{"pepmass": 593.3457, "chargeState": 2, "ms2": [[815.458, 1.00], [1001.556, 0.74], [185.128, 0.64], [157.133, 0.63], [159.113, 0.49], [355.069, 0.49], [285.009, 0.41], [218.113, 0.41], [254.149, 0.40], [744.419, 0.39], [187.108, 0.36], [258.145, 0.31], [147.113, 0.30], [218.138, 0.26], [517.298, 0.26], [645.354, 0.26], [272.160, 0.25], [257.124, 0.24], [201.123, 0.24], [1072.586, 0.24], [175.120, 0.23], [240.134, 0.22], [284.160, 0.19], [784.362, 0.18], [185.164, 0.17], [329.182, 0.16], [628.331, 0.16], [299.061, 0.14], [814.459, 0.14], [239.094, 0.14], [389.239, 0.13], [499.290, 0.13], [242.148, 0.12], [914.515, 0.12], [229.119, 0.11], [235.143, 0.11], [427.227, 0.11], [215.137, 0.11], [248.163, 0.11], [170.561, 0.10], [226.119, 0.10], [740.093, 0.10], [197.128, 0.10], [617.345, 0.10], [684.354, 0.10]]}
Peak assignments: 147.113 [y1+], 157.133 [a2+], 159.113 [internal SV-CO], 185.128 [b2+], 187.108 [internal SV], 242.148 [internal QI], 254.149 [b3-H2O+], 257.124 [internal QQ], 258.145 [y2-H2O+], 272.160 [b3+], 329.182 [internal ASVA], 389.239 [y3+], 427.227 [internal AVQQ], 499.290 [y4-H2O+], 517.298 [y4+], 628.331 [y5-NH3+], 645.354 [y5+], 744.419 [y6+], 815.458 [y7+], 914.515 [y8+], 1001.556 [y9+], 1072.586 [y10+]
Top hit: IASVAVQQIEK, probability 99%
Mods: none | From protein: FAST kinase domain-containing protein 1, mitochondrial (FASTKD1, Q53R41) | Precursor neutral mass: 1184.677 Da

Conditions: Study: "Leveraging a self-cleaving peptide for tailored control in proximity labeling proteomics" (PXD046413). Source organism: Homo sapiens. Conditions of this sample: material: cells; extract: streptavidin pull-down of biotinylated proteins. Protein digestion was performed with trypsin. Measured on Q Exactive HF. The peak lists were processed by MaxQuant, which moves fragments of known charge to their 1+ m/z.